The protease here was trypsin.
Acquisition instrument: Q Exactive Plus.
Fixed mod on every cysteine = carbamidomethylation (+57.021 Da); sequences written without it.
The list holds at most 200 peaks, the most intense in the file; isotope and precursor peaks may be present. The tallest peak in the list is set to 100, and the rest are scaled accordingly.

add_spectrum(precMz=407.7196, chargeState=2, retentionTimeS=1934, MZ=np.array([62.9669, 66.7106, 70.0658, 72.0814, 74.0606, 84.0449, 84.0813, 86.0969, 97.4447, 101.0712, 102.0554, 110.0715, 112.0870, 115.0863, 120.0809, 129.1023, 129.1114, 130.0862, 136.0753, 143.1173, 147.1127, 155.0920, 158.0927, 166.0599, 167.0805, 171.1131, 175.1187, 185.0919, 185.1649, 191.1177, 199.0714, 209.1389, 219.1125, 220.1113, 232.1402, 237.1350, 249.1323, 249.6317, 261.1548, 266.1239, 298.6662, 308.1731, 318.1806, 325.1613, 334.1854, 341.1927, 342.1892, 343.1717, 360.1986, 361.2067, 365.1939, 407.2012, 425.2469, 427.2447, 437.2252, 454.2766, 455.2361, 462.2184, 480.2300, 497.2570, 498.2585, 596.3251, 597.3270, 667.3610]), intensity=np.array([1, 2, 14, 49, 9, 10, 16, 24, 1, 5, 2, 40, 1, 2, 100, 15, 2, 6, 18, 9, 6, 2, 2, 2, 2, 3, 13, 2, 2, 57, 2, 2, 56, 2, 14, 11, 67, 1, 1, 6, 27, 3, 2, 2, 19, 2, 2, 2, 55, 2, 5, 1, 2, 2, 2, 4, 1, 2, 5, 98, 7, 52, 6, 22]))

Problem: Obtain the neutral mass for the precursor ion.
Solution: Applying (m/z − 1.00728) × 2 yields 813.425 Da.

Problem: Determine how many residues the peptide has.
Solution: A total of 7 residues.

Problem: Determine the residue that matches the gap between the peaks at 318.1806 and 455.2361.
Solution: It works out to 137.0555, which fits histidine (H) (residue mass 137.0589).

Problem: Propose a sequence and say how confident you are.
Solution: FAVHQGR, probability 0.99

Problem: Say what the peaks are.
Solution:
120.0809,immonium F
497.2570,y4
249.1323,y4 2+
191.1177,a2
219.1125,b2
360.1986,y3
596.3251,y5
72.0814,immonium V
110.0715,immonium H
298.6662,y5 2+
667.3610,y6
334.1854,y6 2+
232.1402,y2
175.1187,y1
237.1350,int(VH)
84.0449,immonium Q-NH3
143.1173,int(AV-CO)
498.2585,y4 iso1
266.1239,int(HQ)
597.3270,y5 iso1
101.0712,immonium Q
480.2300,y4-NH3
365.1939,int(VHQ)
308.1731,int(AVH)
171.1131,int(AV)
427.2447,a4
343.1717,y3-NH3
209.1389,int(VH-CO)
342.1892,y3-H2O
158.0927,y1-NH3
437.2252,b4-H2O
318.1806,b3
455.2361,b4
249.6317,y4 2+ iso1
112.0870,immonium R-NH3

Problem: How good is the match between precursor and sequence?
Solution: Calculated m/z 407.7196 implies an error of +0.1 ppm.

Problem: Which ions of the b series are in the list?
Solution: b2, b3 and b4.

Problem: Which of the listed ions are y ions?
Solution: y1, y2, y3, y4, y5 and y6.